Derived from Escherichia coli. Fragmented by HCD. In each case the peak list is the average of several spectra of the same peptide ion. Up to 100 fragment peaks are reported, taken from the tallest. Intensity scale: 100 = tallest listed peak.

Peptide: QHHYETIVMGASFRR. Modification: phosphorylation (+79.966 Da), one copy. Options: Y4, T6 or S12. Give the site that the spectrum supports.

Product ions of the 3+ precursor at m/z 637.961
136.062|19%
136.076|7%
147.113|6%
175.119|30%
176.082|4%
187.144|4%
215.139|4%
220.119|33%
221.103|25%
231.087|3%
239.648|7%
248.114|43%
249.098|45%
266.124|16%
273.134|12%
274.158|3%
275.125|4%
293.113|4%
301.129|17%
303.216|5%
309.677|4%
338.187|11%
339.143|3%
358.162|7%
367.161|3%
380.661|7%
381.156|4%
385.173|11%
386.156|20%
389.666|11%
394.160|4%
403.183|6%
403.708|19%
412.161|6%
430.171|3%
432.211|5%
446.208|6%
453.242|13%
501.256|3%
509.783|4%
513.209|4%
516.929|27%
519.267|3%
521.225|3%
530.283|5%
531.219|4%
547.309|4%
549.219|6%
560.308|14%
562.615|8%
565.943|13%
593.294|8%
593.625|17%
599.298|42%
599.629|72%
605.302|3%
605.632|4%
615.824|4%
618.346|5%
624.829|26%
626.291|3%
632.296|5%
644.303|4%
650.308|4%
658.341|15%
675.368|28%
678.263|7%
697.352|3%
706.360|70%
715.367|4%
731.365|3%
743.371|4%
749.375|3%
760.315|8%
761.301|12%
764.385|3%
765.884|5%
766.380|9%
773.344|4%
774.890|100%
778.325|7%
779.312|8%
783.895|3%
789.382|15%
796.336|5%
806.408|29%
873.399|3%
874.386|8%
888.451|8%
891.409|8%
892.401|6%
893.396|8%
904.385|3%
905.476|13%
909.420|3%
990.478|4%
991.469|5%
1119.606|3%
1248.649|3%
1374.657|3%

The evidence from y6 at 773.344, b6 at 796.336 and y7 at 904.385 fits S12 and not T6. S12, not Y4, is consistent with y6 at 773.344, b6 at 796.336 and y7 at 904.385. The peptide is QHHYETIVMGAS(ph)FRR, with the modification on S12.

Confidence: 0.99
Annotated peaks:
| m/z | ion |
|---|---|
| 175.12 | y1 |
| 239.65 | y3(2+) |
| 773.34 | y6 |
| 904.39 | y7 |
| 892.40 | y14(2+) |
| 266.12 | b2 |
| 403.18 | b3 |
| 796.34 | b6 |
| 909.42 | b7 |
| 547.31 | y4-H3PO4 |
| 274.16 | y4-H3PO4(2+) |
| 618.35 | y5-H3PO4 |
| 309.68 | y5-H3PO4(2+) |
| 675.37 | y6-H3PO4 |
| 338.19 | y6-H3PO4(2+) |
| 806.41 | y7-H3PO4 |
| 403.71 | y7-H3PO4(2+) |
| 905.48 | y8-H3PO4 |
| 453.24 | y8-H3PO4(2+) |
| 509.78 | y9-H3PO4(2+) |
| 1119.61 | y10-H3PO4 |
| 560.31 | y10-H3PO4(2+) |
| 1248.65 | y11-H3PO4 |
| 624.83 | y11-H3PO4(2+) |
| 706.36 | y12-H3PO4(2+) |
| 774.89 | y13-H3PO4(2+) |
| 248.11 | b2-H2O |
| 249.10 | b2-NH3 |
| 385.17 | b3-H2O |
| 386.16 | b3-NH3 |
| 549.22 | b4-NH3 |
| 678.26 | b5-NH3 |
| 339.14 | b5-H2O(2+) |
| 778.33 | b6-H2O |
| 779.31 | b6-NH3 |
| 389.67 | b6-H2O(2+) |
| 891.41 | b7-H2O |
| 446.21 | b7-H2O(2+) |
| 990.48 | b8-H2O |
| 991.47 | b8-NH3 |
| 605.30 | prec-H3PO4(3+) |
| 187.14 | int(TI-CO) |
| 215.14 | int(TI) |
| 273.13 | int(HY-CO) |
| 275.13 | int(HH) |
| 293.11 | int(YE) |
| 301.13 | int(HY) |
| 394.16 | int(YET) |
| 412.16 | int(HYE-H2O) |
| 430.17 | int(HYE) |
| 531.22 | int(HYET) |
| 136.08 | Y immonium |
| 605.63 | prec-H3PO4(3+) iso1 |